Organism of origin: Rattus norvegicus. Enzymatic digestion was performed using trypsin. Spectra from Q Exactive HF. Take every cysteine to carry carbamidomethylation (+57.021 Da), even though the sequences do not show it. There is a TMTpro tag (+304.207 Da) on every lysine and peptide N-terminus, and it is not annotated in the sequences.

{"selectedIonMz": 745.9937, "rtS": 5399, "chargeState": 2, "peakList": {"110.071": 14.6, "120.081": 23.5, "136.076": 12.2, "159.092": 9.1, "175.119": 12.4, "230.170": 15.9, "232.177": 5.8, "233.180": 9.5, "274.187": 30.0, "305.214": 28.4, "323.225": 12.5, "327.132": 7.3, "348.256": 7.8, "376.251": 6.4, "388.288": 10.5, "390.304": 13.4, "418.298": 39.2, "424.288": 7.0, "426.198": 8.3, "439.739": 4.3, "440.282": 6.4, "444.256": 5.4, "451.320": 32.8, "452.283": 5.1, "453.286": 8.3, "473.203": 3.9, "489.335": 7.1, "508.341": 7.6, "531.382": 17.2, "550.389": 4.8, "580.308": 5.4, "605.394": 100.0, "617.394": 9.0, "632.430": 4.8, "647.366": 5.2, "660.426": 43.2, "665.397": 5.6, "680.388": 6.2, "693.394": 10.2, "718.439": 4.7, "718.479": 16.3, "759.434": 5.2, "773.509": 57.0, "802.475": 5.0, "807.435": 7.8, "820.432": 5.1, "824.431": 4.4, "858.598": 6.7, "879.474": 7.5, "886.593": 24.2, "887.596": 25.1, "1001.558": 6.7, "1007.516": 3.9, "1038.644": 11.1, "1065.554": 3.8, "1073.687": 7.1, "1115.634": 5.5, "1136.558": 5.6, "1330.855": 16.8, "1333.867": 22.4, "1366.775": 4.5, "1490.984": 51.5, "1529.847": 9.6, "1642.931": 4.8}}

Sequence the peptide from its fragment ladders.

The 2+ precursor ion, m/z 745.9937, has neutral mass 1489.973 Da.

For the y series, read from the C-terminus and start from water plus a proton (19.018):
y1 451.320: +432.302 = K(+304.21)
y2 508.341: +57.021 = G
y3 605.394: +97.053 = P
y4 718.479: +113.085 = L/I
y? 1073.687: +355.208 = an unassigned stretch
MH+ minus the last y ion: 417.29 = L/I with the terminal +304.21

With a proton (1.007) as the starting point, the b ladder from the N-terminus reads:
b1 418.298: +417.291 = L/I with the terminal +304.21
b2 531.382: +113.084 = L/I
b3 660.426: +129.044 = E
b4 773.509: +113.083 = L/I
b5 886.593: +113.084 = L/I
From the last b ion to the whole peptide (MH+, less water): 586.38 = an unassigned stretch

This spectrum was matched to LLELLPGK, which has a computed mass of 1489.973 Da. These steps cannot tell L from I.

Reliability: confident
Fragment ions: 305.214 intact tag, 390.304 a1, 418.298 b1, 451.320 y1, 508.341 y2, 531.382 b2, 605.394 y3, 632.430 a3, 660.426 b3, 718.479 y4, 773.509 b4, 858.598 a5, 886.593 b5, 887.596 b5 13C, 1073.687 y7, 1490.984 prec